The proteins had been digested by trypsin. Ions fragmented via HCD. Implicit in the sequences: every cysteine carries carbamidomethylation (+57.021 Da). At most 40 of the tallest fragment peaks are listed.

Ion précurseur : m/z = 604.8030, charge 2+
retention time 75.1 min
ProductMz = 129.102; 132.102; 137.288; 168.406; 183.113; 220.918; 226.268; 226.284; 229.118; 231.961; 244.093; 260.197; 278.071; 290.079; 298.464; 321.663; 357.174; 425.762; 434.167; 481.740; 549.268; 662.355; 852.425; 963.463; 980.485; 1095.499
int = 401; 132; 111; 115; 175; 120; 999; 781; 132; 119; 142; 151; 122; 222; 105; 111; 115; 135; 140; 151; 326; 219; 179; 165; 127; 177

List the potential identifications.
LDQW[Trp->Kynurenin]LCEKL
Match probability: 0.90
Also possible: none found

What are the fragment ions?
132.102 is y1; 260.197 is y2; 549.268 is y4; 662.355 is y5; 852.425 is y6; 980.485 is y7; 1095.499 is y8; 229.118 is b2; 357.174 is b3; 963.463 is y7-NH3; 481.740 is y7-H2O(2+); 434.167 is int(DQW[Trp->Kynurenin])